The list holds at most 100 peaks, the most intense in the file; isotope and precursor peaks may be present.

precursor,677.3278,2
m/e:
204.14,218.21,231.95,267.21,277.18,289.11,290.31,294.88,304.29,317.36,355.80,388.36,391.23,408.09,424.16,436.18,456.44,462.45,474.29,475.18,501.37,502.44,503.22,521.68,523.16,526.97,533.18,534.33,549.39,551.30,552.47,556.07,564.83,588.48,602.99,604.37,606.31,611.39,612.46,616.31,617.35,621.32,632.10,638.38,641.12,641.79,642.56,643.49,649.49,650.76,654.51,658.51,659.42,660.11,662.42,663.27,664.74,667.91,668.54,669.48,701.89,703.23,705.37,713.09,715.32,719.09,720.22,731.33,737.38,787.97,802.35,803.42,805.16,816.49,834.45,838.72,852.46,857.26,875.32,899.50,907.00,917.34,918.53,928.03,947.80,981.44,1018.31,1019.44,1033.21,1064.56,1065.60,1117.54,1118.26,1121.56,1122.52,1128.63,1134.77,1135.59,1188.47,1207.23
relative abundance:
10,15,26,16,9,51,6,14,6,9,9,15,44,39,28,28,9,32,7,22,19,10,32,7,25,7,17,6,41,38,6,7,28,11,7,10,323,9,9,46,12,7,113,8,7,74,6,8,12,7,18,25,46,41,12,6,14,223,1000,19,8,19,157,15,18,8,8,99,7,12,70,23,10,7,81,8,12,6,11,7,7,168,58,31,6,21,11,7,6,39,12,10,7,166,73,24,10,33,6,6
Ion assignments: y(3) = 391.23 | y(4) = 462.45 | b(4)-NH3 = 503.22 | y(5) = 549.39 | y(10)++ = 564.83 | y(6) = 606.31 | p-H2O++ = 668.54 | y(7) = 705.37 | b(6)-NH3 = 731.33 | y(8) = 834.45 | y(9) = 981.44 | y(10) = 1128.63
Interpretation: QPFFEVGSASER (prob. 0.99)
Formula: C60H88N16O20; Theoretical neutral mass: 1352.6361 Da; Precursor mass error: +3.7 ppm; Explained intensity: 47%; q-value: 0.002; From protein: LemA family protein (ACWI_27790, A0A1F2PG20); Residues: 166-177

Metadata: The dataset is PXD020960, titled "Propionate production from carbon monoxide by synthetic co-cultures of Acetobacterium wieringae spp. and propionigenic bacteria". The study covers Acetobacterium wieringae and Anaerotignum neopropionicum DSM 3847. Cell pellets lysed in SDS buffer with sonication; 60 µg protein run shortly on SDS-PAGE, lane cut into four slices, reduced, alkylated, in-gel trypsin digested, C18 cleanup; nanoLC C18 reversed phase, LTQ-Orbitrap XL positive mode, data-dependent CID MS/MS, label-free quantitation. Sample conditions: strain: Acetobacterium wieringae strain JM + Anaerotignum neopropionicum DSM 3847; material: cell pellet; treatment: carbon monoxide with 20 mM acetate; medium: basal medium with 1 mM formate, 0.1 g/L yeast extract, 20 mM acetate, CO/N2/CO2 (50:30:20) headspace; time: day 15; extract: SDS lysate, in-gel trypsin digest; fraction: gel slice 3. The sample was digested using trypsin. Fragmented using CID. The fragment scans are low resolution (about ±0.5 m/z).